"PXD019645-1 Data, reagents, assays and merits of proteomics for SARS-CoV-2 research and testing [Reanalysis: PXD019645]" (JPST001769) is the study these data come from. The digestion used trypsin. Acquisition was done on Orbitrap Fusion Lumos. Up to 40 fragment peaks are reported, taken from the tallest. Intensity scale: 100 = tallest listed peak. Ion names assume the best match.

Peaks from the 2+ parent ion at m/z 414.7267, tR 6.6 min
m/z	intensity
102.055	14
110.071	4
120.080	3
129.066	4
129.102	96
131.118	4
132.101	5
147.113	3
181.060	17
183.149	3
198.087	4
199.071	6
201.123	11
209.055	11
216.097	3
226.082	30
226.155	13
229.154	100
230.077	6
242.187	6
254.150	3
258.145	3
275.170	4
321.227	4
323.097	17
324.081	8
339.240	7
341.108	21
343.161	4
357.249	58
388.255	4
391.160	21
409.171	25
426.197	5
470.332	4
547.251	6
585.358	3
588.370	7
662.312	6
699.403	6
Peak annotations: 147.113 is y1 +K | 357.249 is y3 +LP | 470.332 is y4 +I | 585.358 is y5 +D | 129.102 is y1-H2O | 226.155 is y2-H2O | 339.240 is y3-H2O | 226.082 is b2-H2O | 341.108 is b3-H2O | 216.097 is a2
Suggested sequence: DQDILPK (prob. 95%)
PTMs: none
Monoisotopic mass: 827.4389 Da
Precursor error: -0.0 ppm
Explained intensity: 43%
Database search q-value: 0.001
Observed mass: 827.439 Da
Residues whose order the peaks leave open: D1-Q2, L5-P6